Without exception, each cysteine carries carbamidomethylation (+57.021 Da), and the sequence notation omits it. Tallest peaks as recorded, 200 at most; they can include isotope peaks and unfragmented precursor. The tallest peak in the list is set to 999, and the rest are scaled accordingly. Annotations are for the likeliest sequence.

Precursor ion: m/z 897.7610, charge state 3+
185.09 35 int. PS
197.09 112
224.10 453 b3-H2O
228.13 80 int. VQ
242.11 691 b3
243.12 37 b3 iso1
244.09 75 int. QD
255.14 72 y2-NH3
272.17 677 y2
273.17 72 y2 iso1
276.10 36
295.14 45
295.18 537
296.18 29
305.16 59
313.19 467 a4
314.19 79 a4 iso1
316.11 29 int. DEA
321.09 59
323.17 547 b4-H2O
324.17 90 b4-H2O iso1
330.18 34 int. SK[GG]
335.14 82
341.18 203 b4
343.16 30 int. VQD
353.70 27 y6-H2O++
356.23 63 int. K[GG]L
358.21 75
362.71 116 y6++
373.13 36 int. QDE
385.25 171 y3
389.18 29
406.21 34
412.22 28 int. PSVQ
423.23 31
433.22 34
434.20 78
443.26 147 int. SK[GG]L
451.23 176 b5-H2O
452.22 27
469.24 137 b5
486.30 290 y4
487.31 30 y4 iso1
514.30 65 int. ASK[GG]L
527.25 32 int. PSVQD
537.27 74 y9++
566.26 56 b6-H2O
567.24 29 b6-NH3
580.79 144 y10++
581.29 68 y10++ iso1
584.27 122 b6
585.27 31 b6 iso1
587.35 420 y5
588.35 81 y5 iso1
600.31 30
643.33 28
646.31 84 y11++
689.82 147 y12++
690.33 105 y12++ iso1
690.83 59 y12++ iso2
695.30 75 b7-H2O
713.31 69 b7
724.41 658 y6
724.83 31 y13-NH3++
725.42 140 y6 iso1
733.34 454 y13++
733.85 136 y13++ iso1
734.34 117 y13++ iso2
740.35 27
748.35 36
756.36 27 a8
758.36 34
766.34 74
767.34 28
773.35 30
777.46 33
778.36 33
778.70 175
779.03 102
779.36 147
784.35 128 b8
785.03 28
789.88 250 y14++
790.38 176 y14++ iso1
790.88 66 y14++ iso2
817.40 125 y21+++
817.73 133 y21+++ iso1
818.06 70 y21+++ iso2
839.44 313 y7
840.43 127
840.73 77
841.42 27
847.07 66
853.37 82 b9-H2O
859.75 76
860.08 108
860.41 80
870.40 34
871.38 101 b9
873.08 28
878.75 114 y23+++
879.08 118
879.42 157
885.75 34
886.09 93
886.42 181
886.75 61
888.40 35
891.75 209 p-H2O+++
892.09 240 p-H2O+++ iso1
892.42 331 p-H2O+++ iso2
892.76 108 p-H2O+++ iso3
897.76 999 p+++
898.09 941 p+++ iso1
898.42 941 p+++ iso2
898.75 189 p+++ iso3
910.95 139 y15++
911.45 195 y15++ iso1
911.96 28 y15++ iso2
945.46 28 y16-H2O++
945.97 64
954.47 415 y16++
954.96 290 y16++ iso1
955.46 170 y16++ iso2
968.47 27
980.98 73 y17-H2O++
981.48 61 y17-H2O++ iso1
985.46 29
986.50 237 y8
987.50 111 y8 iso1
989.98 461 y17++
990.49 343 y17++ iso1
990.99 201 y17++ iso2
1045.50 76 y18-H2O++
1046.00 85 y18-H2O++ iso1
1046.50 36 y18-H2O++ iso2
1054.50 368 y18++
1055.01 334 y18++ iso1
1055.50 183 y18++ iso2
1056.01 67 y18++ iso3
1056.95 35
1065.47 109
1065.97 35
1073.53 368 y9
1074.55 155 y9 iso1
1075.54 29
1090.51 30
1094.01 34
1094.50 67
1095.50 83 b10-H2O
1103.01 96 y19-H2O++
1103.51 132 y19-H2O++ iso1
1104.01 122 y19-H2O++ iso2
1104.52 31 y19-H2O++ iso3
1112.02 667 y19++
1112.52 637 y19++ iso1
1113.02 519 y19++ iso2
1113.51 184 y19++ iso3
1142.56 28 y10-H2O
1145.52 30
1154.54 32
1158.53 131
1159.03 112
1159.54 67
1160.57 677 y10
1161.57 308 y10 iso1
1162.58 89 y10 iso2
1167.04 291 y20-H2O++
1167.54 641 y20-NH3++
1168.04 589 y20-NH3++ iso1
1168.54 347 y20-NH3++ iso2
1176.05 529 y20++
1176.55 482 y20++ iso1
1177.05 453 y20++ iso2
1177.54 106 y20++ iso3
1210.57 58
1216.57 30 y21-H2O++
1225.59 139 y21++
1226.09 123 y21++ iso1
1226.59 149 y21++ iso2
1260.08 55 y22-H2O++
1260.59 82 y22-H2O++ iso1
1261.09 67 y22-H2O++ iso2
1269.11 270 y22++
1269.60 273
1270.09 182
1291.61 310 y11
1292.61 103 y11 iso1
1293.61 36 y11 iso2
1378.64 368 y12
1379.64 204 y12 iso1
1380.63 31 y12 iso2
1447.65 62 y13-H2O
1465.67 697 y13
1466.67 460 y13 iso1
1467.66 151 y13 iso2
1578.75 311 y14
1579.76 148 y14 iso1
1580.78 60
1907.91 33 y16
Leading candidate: GPSVQDEASK[GG]LSSMSSFDHTTLPR
Match confidence: high, 98%
Theoretical neutral mass: 2690.2606 Da; Mass error: +0.2 ppm; Matched intensity: 86%; Bond coverage: 22 of 23; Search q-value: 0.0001; From protein: Cis-aconitate decarboxylase (Acod1, P54987); Residues: 461-484; Taxon: Mus musculus; Measured neutral mass: 2690.261 Da

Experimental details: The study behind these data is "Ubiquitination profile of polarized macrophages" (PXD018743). Sample organism: Mus musculus. Experimental condition: material: macrophages; treatment: lipopolysaccharide; extract: K-ε-GG ubiquitin remnant peptide enrichment. Protein digestion was performed with trypsin. Spectra from Q Exactive, fragmentation method HCD.